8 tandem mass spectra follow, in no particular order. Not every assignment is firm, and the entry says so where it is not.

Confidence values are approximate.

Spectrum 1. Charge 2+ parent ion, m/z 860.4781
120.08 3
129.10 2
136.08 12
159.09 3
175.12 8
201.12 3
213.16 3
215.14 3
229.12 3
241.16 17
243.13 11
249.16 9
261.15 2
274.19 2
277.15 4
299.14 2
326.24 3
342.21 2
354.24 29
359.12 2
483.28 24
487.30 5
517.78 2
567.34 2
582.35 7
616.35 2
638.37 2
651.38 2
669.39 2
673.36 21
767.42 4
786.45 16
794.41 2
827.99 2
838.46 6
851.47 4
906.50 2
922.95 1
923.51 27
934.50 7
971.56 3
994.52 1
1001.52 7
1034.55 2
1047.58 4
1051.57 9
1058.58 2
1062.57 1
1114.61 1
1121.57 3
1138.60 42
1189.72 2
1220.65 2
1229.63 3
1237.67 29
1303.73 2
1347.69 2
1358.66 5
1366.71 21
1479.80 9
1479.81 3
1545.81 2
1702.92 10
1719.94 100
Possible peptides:
* (fo)-LVLEVSQHLGENVVR	strong
Modifications: formylation on the N-terminus
Error: +5.9 ppm
Order taken from the database: L1-V2
Peak annotations:
120.08 3 ?
129.10 2 ?
136.08 12 ?
159.09 3 ?
175.12 8 y1+
201.12 3 int. EV-CO
213.16 3 a2+
215.14 3 int. LE-CO
229.12 3 int. EV
241.16 17 b2+
243.13 11 int. LE
249.16 9 ?
261.15 2 ?
274.19 2 y2+
277.15 4 ?
299.14 2 ?
326.24 3 a3+
342.21 2 int. VLE
354.24 29 b3+
359.12 2 ?
483.28 24 b4+
487.30 5 y4+
517.78 2 y9-NH3++
567.34 2 ?
582.35 7 b5+
616.35 2 y5+
638.37 2 ?
651.38 2 ?
669.39 2 b6+
673.36 21 y6+
767.42 4 ?
786.45 16 y7+
794.41 2 ?
827.99 2 ?
838.46 6 ?
851.47 4 prec-H2O++
906.50 2 ?
922.95 1 ?
923.51 27 y8+
934.50 7 b8+
971.56 3 ?
994.52 1 ?
1001.52 7 ?
1034.55 2 ?
1047.58 4 b9+
1051.57 9 y9+
1058.58 2 ?
1062.57 1 ?
1114.61 1 ?
1121.57 3 y10-NH3+
1138.60 42 y10+
1189.72 2 ?
1220.65 2 y11-NH3+
1229.63 3 ?
1237.67 29 y11+
1303.73 2 ?
1347.69 2 b12+
1358.66 5 ?
1366.71 21 y12+
1479.80 9 y13+
1479.81 3 ?
1545.81 2 ?
1702.92 10 ?
1719.94 100 prec+

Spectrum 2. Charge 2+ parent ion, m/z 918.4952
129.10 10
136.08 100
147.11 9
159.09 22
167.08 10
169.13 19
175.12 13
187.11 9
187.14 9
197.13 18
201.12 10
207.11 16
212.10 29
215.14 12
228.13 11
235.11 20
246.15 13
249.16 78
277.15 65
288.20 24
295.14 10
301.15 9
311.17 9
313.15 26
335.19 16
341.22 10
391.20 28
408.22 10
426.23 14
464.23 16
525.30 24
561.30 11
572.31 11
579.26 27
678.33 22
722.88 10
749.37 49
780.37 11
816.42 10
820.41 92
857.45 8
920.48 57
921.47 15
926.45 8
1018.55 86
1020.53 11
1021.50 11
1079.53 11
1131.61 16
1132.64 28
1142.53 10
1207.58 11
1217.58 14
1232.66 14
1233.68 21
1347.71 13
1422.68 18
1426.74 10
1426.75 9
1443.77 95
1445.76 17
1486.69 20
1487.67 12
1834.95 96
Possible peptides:
* YLNPNTLVVAAVDESTK with an M+2 precursor	strong
Modifications: none
Order taken from the database: Y1-L2, P4-N5, S15-T16
Peak annotations:
129.10 10 y1-H2O+
136.08 100 imm(Y)
147.11 9 y1+
159.09 22 ?
167.08 10 ?
169.13 19 ?
175.12 13 ?
187.11 9 ?
187.14 9 int. TL-CO
197.13 18 int. TL-H2O
201.12 10 ?
207.11 16 ?
212.10 29 int. NP
215.14 12 int. TL
228.13 11 int. LN
235.11 20 ?
246.15 13 ?
249.16 78 a2+
277.15 65 b2+
288.20 24 ?
295.14 10 int. PNT-H2O
301.15 9 ?
311.17 9 ?
313.15 26 int. PNT
335.19 16 y3+
341.22 10 int. VVAA
391.20 28 b3+
408.22 10 ?
426.23 14 int. PNTL
464.23 16 y4+
525.30 24 int. PNTLV
561.30 11 ?
572.31 11 ?
579.26 27 y5+
678.33 22 y6+
722.88 10 ?
749.37 49 y7+
780.37 11 ?
816.42 10 b7+
820.41 92 y8+
857.45 8 ?
920.48 57 ?
921.47 15 ?
926.45 8 ?
1018.55 86 y10+
1020.53 11 ?
1021.50 11 ?
1079.53 11 ?
1131.61 16 y11+
1132.64 28 ?
1142.53 10 ?
1207.58 11 ?
1217.58 14 ?
1232.66 14 y12+
1233.68 21 ?
1347.71 13 ?
1422.68 18 ?
1426.74 10 y14-NH3+
1426.75 9 ?
1443.77 95 y14+
1445.76 17 ?
1486.69 20 ?
1487.67 12 ?
1834.95 96 ?

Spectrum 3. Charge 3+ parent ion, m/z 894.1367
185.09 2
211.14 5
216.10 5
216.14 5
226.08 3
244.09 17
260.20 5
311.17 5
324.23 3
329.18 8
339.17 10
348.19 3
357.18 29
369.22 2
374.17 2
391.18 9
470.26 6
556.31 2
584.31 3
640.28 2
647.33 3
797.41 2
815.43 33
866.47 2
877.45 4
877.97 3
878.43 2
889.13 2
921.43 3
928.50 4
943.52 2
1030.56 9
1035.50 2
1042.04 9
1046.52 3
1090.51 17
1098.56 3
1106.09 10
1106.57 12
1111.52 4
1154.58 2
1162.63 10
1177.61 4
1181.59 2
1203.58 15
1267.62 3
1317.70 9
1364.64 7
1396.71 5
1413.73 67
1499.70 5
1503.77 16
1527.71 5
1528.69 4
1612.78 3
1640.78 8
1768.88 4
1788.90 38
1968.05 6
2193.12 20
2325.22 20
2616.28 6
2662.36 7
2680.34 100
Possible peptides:
* (fo)-NTLIQDLTHIWSSISKPAGLENSK	moderate
* NT(fo)LIQDLTHIWSSISKPAGLENSK	very weak
Peak annotations (top candidate):
185.09 2 ?
211.14 5 ?
216.10 5 a2+
216.14 5 y2-H2O+
226.08 3 b2-H2O+
244.09 17 b2+
260.20 5 ?
311.17 5 ?
324.23 3 ?
329.18 8 a3+
339.17 10 b3-H2O+
348.19 3 y3+
357.18 29 b3+
369.22 2 ?
374.17 2 ?
391.18 9 ?
470.26 6 b4+
556.31 2 ?
584.31 3 ?
640.28 2 ?
647.33 3 y6+
797.41 2 y8-H2O+
815.43 33 y8+
866.47 2 ?
877.45 4 ?
877.97 3 ?
878.43 2 ?
889.13 2 ?
921.43 3 ?
928.50 4 ?
943.52 2 y9+
1030.56 9 y10+
1035.50 2 ?
1042.04 9 y19++
1046.52 3 b9-H2O+
1090.51 17 ?
1098.56 3 ?
1106.09 10 y20++
1106.57 12 ?
1111.52 4 ?
1154.58 2 ?
1162.63 10 y21++
1177.61 4 b10+
1181.59 2 ?
1203.58 15 ?
1267.62 3 ?
1317.70 9 y13+
1364.64 7 ?
1396.71 5 ?
1413.73 67 ?
1499.70 5 ?
1503.77 16 y14+
1527.71 5 ?
1528.69 4 ?
1612.78 3 ?
1640.78 8 ?
1768.88 4 ?
1788.90 38 ?
1968.05 6 y18+
2193.12 20 y20-H2O+
2325.22 20 ?
2616.28 6 ?
2662.36 7 ?
2680.34 100 ?

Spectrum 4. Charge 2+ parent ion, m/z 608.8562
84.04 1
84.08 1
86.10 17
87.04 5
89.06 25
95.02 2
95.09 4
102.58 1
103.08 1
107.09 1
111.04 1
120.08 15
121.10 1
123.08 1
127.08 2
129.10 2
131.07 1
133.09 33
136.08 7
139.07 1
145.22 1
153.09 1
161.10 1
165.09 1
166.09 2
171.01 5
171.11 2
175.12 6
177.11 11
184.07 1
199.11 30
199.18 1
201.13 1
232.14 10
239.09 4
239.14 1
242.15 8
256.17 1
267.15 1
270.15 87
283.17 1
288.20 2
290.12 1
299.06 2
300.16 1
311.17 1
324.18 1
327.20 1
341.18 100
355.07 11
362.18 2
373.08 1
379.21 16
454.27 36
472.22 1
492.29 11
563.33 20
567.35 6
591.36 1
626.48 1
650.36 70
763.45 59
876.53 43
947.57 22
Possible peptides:
* (fo)-VAAALLSALFGR	strong
Modifications: formylation on the N-terminus
Error: +0.2 ppm
Order taken from the database: V1-A2
Peak annotations:
84.04 1 ?
84.08 1 ?
86.10 17 imm(L/I)
87.04 5 ?
89.06 25 ?
95.02 2 ?
95.09 4 ?
102.58 1 ?
103.08 1 ?
107.09 1 ?
111.04 1 ?
120.08 15 imm(F)
121.10 1 ?
123.08 1 ?
127.08 2 ?
129.10 2 ?
131.07 1 ?
133.09 33 ?
136.08 7 ?
139.07 1 ?
145.22 1 ?
153.09 1 ?
161.10 1 ?
165.09 1 ?
166.09 2 ?
171.01 5 ?
171.11 2 a2+
175.12 6 y1+
177.11 11 ?
184.07 1 ?
199.11 30 b2+
199.18 1 ?
201.13 1 ?
232.14 10 y2+
239.09 4 ?
239.14 1 ?
242.15 8 a3+
256.17 1 int. AAL
267.15 1 ?
270.15 87 b3+
283.17 1 ?
288.20 2 ?
290.12 1 ?
299.06 2 ?
300.16 1 ?
311.17 1 ?
324.18 1 ?
327.20 1 int. AAAL
341.18 100 b4+
355.07 11 ?
362.18 2 y3-NH3+
373.08 1 ?
379.21 16 y3+
454.27 36 b5+
472.22 1 ?
492.29 11 y4+
563.33 20 y5+
567.35 6 b6+
591.36 1 ?
626.48 1 ?
650.36 70 y6+
763.45 59 y7+
876.53 43 y8+
947.57 22 y9+

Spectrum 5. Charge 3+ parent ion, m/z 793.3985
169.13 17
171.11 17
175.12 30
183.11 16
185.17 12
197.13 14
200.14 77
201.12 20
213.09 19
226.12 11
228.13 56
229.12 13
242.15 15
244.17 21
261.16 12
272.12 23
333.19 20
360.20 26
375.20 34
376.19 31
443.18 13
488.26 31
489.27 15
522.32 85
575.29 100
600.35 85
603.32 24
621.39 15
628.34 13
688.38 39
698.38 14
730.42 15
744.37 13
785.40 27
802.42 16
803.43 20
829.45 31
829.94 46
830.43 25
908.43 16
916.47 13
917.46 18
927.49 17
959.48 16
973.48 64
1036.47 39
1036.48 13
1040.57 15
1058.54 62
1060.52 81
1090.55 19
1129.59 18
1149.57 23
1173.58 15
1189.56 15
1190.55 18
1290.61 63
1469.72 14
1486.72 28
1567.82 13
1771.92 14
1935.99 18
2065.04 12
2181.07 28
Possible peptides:
* NIFLDLSSPVTESGNNLSQGQR with an M+2 precursor	very strong
Modifications: none
Order taken from the database: N1-I2, L4-D5, L6-S7, P9-V10, G20-Q21
Peak annotations:
169.13 17 int. PV-CO
171.11 17 ?
175.12 30 y1+
183.11 16 int. LS-H2O
185.17 12 ?
197.13 14 int. PV
200.14 77 a2+
201.12 20 int. LS
213.09 19 ?
226.12 11 ?
228.13 56 b2+
229.12 13 int. LD
242.15 15 ?
244.17 21 ?
261.16 12 int. IF
272.12 23 int. SSP
333.19 20 ?
360.20 26 y3+
375.20 34 b3+
376.19 31 int. FLD
443.18 13 ?
488.26 31 y4+
489.27 15 int. IFLD
522.32 85 ?
575.29 100 y5+
600.35 85 ?
603.32 24 b5+
621.39 15 ?
628.34 13 ?
688.38 39 y6+
698.38 14 b6-H2O+
730.42 15 ?
744.37 13 ?
785.40 27 y7-NH3+
802.42 16 y7+
803.43 20 b7+
829.45 31 ?
829.94 46 ?
830.43 25 ?
908.43 16 ?
916.47 13 y8+
917.46 18 y8+ iso1
927.49 17 ?
959.48 16 ?
973.48 64 y9+
1036.47 39 ?
1036.48 13 ?
1040.57 15 ?
1058.54 62 ?
1060.52 81 y10+
1090.55 19 ?
1129.59 18 ?
1149.57 23 ?
1173.58 15 ?
1189.56 15 y11+
1190.55 18 ?
1290.61 63 y12+
1469.72 14 y14-NH3+
1486.72 28 y14+
1567.82 13 ?
1771.92 14 ?
1935.99 18 ?
2065.04 12 ?
2181.07 28 ?

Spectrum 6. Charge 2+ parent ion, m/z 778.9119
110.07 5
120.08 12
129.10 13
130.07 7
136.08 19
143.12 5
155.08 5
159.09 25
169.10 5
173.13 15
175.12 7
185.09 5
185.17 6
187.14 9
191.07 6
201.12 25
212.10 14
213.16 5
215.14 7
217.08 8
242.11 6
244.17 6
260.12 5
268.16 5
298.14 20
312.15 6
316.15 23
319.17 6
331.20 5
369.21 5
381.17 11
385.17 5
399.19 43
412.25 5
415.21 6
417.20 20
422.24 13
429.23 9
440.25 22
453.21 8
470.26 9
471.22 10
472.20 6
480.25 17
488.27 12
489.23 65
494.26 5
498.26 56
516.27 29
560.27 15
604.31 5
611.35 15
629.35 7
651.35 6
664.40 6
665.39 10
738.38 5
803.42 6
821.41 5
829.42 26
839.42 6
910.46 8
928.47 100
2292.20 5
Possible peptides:
* SLDTVIPGLTAPNSTA	strong
Modifications: none
Error: -0.1 ppm
Order taken from the database: S1-L2, P7-T10, P12-A16
Peak annotations:
110.07 5 ?
120.08 12 ?
129.10 13 ?
130.07 7 ?
136.08 19 ?
143.12 5 ?
155.08 5 int. PG
159.09 25 ?
169.10 5 int. AP
173.13 15 a2+
175.12 7 ?
185.09 5 ?
185.17 6 int. VI-CO
187.14 9 int. LT-CO
191.07 6 ?
201.12 25 b2+
212.10 14 int. PN
213.16 5 int. VI
215.14 7 int. LT
217.08 8 int. DT
242.11 6 ?
244.17 6 ?
260.12 5 y3-H2O+
268.16 5 int. IPG
298.14 20 b3-H2O+
312.15 6 ?
316.15 23 b3+
319.17 6 ?
331.20 5 ?
369.21 5 int. PGLT
381.17 11 ?
385.17 5 ?
399.19 43 b4-H2O+
412.25 5 ?
415.21 6 ?
417.20 20 b4+
422.24 13 ?
429.23 9 int. LDTV
440.25 22 int. PGLTA
453.21 8 ?
470.26 9 ?
471.22 10 y5-H2O+
472.20 6 ?
480.25 17 ?
488.27 12 a5+
489.23 65 y5+
494.26 5 ?
498.26 56 b5-H2O+
516.27 29 b5+
560.27 15 y6+
604.31 5 ?
611.35 15 ?
629.35 7 b6+
651.35 6 ?
664.40 6 ?
665.39 10 ?
738.38 5 ?
803.42 6 ?
821.41 5 ?
829.42 26 ?
839.42 6 ?
910.46 8 y10-H2O+
928.47 100 y10+
2292.20 5 ?

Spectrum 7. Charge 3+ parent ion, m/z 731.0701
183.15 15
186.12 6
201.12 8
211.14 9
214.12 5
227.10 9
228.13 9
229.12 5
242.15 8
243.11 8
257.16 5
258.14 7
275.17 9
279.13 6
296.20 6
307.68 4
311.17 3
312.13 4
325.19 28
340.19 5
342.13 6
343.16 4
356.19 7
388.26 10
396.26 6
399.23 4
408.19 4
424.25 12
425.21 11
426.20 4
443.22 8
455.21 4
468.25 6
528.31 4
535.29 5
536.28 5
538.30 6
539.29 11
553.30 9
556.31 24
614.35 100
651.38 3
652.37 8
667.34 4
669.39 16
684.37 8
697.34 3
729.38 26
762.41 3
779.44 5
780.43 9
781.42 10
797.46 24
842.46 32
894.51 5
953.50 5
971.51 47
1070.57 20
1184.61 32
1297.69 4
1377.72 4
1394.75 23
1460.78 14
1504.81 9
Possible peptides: none found

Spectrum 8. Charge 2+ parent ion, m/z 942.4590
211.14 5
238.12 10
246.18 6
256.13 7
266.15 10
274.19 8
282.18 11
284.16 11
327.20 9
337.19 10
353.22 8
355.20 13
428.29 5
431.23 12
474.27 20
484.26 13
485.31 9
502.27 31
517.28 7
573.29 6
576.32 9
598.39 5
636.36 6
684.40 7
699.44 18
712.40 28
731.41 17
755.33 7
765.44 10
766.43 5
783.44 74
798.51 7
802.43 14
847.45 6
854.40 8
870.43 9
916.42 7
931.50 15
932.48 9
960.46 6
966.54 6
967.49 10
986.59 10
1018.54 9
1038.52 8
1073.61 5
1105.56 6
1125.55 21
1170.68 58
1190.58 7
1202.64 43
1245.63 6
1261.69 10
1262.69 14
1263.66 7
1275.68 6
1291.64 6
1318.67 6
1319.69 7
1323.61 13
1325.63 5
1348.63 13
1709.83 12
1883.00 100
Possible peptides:
* EGLDTELSALVSESYNR with an M+1 precursor	moderate
Peak annotations:
211.14 5 ?
238.12 10 ?
246.18 6 ?
256.13 7 ?
266.15 10 ?
274.19 8 ?
282.18 11 ?
284.16 11 ?
327.20 9 ?
337.19 10 ?
353.22 8 ?
355.20 13 ?
428.29 5 ?
431.23 12 ?
474.27 20 ?
484.26 13 ?
485.31 9 ?
502.27 31 ?
517.28 7 ?
573.29 6 ?
576.32 9 ?
598.39 5 ?
636.36 6 ?
684.40 7 ?
699.44 18 ?
712.40 28 ?
731.41 17 ?
755.33 7 y6+
765.44 10 ?
766.43 5 ?
783.44 74 ?
798.51 7 ?
802.43 14 ?
847.45 6 ?
854.40 8 y7+
870.43 9 ?
916.42 7 b9+
931.50 15 ?
932.48 9 ?
960.46 6 ?
966.54 6 ?
967.49 10 y8+
986.59 10 ?
1018.54 9 ?
1038.52 8 y9+
1073.61 5 ?
1105.56 6 ?
1125.55 21 y10+
1170.68 58 ?
1190.58 7 ?
1202.64 43 ?
1245.63 6 ?
1261.69 10 ?
1262.69 14 ?
1263.66 7 ?
1275.68 6 ?
1291.64 6 ?
1318.67 6 ?
1319.69 7 ?
1323.61 13 ?
1325.63 5 ?
1348.63 13 ?
1709.83 12 ?
1883.00 100 ?

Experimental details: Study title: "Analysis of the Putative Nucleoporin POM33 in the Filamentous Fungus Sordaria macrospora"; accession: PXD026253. Organism of origin: Sordaria macrospora. Mycelium grown 3 d in liquid BMM; anti-TagRFP-T immunoprecipitation on Protein G Dynabeads; SDS-PAGE, lanes cut into 4 pieces, tryptic in-gel digestion, C18 StageTips; nanoLC C18 94 min gradient, Q Exactive HF, top10 HCD DDA; MaxQuant LFQ. Proteins were cut into peptides with trypsin. Mass spectrometer used: Q Exactive HF. Fragment m/z values are singly charged equivalents where a charge could be assigned, and as recorded otherwise.